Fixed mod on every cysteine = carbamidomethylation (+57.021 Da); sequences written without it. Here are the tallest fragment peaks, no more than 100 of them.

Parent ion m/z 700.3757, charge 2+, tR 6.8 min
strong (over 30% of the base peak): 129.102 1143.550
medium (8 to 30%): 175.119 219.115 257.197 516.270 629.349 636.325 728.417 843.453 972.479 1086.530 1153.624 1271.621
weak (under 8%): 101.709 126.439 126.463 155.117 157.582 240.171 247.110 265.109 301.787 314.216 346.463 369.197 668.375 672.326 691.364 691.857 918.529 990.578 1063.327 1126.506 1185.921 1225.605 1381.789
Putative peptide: KKGNEDVLFGHR (99%)
Formula: C61H98N20O18 | Explained intensity: 67% | Bond coverage: 10 of 11 | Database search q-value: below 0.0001 | Observed mass: 1398.737 Da | Stretches of unproven order: G10-H11
Fragment assignments: 175.119 -> y1 | 240.171 -> b2-NH3 | 257.197 -> b2 | 314.216 -> b3 | 369.197 -> y3 | 516.270 -> y4 | 629.349 -> y5 | 636.325 -> y11(2+) | 672.326 -> b6 | 691.364 -> prec-H2O(2+) | 691.857 -> prec-NH3(2+) | 728.417 -> y6 | 843.453 -> y7 | 972.479 -> y8 | 1086.530 -> y9 | 1126.506 -> y10-NH3 | 1143.550 -> y10

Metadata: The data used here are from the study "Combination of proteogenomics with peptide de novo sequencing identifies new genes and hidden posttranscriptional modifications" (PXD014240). Organism of origin: Sordaria macrospora. Sample conditions: strain: R19027 (wild type); genotype: wild type; genome: PRJNA391581; material: mycelium; time: 7 days; medium: BMM liquid medium; method: trypsin digestion, pH 8. The peptides come from proteins digested with trypsin.